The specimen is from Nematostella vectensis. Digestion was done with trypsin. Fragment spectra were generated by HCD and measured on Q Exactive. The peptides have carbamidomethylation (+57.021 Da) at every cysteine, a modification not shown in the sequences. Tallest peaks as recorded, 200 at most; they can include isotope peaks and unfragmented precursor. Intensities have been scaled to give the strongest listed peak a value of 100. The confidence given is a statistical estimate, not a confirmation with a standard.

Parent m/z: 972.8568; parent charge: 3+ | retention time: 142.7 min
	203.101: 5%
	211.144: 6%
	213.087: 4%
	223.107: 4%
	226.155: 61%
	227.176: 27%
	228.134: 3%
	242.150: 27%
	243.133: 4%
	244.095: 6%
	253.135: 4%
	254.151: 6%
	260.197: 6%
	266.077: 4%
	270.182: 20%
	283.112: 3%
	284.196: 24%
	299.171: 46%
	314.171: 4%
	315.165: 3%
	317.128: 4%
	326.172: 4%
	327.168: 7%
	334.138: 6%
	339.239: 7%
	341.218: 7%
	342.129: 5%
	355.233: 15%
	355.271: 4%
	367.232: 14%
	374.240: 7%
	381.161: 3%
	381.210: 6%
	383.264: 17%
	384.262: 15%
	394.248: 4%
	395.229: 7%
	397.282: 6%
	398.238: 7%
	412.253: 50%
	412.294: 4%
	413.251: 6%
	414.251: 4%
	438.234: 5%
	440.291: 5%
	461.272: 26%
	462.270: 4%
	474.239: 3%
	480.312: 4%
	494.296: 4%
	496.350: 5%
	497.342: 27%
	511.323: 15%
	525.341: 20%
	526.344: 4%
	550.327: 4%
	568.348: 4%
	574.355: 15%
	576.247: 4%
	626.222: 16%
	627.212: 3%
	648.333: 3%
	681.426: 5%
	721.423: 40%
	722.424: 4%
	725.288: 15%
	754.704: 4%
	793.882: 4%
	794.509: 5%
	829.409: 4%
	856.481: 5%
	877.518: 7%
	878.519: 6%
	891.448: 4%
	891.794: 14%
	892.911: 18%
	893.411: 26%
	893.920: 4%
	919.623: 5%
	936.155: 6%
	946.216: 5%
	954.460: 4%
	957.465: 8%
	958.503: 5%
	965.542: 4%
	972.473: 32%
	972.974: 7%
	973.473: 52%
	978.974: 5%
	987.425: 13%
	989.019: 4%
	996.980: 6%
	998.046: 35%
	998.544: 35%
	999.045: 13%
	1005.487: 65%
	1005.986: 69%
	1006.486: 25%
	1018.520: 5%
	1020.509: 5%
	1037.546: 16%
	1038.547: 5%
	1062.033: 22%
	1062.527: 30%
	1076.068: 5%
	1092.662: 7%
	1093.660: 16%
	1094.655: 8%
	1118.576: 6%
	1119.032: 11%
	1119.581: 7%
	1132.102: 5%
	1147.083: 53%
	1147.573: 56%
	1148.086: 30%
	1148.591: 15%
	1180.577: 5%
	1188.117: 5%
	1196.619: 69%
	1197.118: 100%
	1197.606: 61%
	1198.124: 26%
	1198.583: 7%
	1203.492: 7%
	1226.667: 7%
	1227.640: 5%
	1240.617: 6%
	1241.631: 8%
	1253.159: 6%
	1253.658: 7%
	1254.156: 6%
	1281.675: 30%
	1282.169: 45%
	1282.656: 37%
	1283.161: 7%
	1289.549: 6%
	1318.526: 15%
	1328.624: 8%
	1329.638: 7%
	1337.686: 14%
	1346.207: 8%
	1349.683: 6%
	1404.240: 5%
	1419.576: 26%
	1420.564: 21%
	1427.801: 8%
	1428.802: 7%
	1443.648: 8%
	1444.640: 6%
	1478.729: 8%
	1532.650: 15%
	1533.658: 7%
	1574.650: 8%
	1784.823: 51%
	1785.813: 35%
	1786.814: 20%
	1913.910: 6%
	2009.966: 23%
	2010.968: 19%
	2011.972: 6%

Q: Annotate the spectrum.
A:
mz,ion
211.144,int LP
226.155,int PK
227.176,b2
228.134,int NL
242.150,int LQ
260.197,y2
270.182,int GIV
284.196,int GIL
299.171,int LQG
315.165,int LSN
317.128,int CGV
339.239,int LPK
355.233,b3
374.240,y3
383.264,int IVGI
384.262,a4
394.248,b4-H2O
395.229,b4-NH3
398.238,int QGIV
412.253,b4
461.272,y4
497.342,a5
525.341,b5
526.344,b5 isotope
574.355,y5
681.426,b7
721.423,y6
722.424,y6 isotope
794.509,b8
877.518,y8
878.519,y8 isotope
892.911,y15 2+
893.411,y15 2+ isotope
893.920,y15 2+ 2nd isotope
996.980,y17-NH3 2+
1005.487,y17 2+
1005.986,y17 2+ isotope
1006.486,y17 2+ 2nd isotope
1020.509,y9-NH3
1037.546,y9
1038.547,y9 isotope
1062.033,y18 2+
1062.527,y18 2+ isotope
1118.576,y19 2+
1147.083,y20 2+
1188.117,y21-NH3 2+
1196.619,y21 2+
1197.118,y21 2+ isotope
1253.159,y22 2+
1253.658,y22 2+ isotope
1254.156,y22 2+ 2nd isotope
1281.675,y23 2+
1282.169,y23 2+ isotope
1328.624,y11
1329.638,y11 isotope
1443.648,y12
1444.640,y12 isotope
1784.823,y15
1785.813,y15 isotope
1786.814,y15 2nd isotope
2009.966,y17
2010.968,y17 isotope
2011.972,y17 2nd isotope

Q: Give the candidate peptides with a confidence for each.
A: {"ILQGIVGILPKPLMDMCCGVFLSNLK": "99%"}

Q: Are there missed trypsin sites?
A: Zero.